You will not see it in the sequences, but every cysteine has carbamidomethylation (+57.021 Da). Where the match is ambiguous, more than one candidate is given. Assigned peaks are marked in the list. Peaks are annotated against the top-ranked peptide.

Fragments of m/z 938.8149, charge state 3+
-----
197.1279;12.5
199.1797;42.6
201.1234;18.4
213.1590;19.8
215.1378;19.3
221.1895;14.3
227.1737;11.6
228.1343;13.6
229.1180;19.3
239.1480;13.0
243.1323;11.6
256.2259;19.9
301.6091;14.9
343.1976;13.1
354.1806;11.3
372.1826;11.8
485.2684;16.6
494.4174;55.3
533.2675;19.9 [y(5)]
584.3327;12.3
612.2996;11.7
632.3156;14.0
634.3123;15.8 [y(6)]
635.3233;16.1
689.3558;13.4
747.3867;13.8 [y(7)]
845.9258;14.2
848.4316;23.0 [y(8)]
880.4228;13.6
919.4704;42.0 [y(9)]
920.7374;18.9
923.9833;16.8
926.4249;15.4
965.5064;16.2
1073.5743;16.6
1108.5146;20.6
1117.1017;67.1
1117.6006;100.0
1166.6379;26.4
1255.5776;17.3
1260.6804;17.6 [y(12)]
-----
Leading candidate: SNPENNVGLMTLANVEVLATLTSDVGR, probability 0.60

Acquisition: Species sampled: Nasonia vitripennis. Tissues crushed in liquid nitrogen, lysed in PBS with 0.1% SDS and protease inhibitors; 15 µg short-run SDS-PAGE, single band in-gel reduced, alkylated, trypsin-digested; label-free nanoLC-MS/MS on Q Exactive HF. The protease here was trypsin. Instrument | Q Exactive HF.